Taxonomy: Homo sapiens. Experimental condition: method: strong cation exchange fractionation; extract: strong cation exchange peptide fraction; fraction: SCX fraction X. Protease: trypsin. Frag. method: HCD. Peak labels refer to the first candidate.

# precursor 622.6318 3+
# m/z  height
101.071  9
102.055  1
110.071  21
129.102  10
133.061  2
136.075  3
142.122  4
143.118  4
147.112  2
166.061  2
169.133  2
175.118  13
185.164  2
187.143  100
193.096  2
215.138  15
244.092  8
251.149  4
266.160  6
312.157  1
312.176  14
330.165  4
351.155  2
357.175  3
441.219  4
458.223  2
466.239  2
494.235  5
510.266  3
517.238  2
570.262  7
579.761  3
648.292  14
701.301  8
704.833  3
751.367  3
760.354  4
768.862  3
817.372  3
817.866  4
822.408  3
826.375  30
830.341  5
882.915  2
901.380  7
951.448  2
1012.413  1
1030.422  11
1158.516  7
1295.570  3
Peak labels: 101.071 is imm(Q), 102.055 is imm(E), 110.071 is imm(H), 175.118 is y1, 187.143 is a2, 215.138 is b2, 244.092 is int(DQ), 251.149 is int(IH), 266.160 is int(HK), 312.157 is b3-H2O, 312.176 is y2, 330.165 is b3, 351.155 is y5^2, 357.175 is int(IDQ), 441.219 is y3, 458.223 is b4, 466.239 is int(HKEA), 494.235 is int(DQIH), 570.262 is y4, 579.761 is y9^2, 648.292 is y10^2, 701.301 is y5, 704.833 is y11^2, 760.354 is y12-NH3^2, 768.862 is y12^2, 817.372 is y13-H2O^2, 817.866 is y13-NH3^2, 826.375 is y13^2, 830.341 is y6, 882.915 is y14^2, 901.380 is y7, 1012.413 is y8-H2O, 1030.422 is y8, 1158.516 is y9, 1295.570 is y10
Candidate: TIDQIHKEAEMEEHR [0.99]
Share of listed intensity explained: 88%
Protein's organism: Homo sapiens
Precursor neutral mass: 1864.874 Da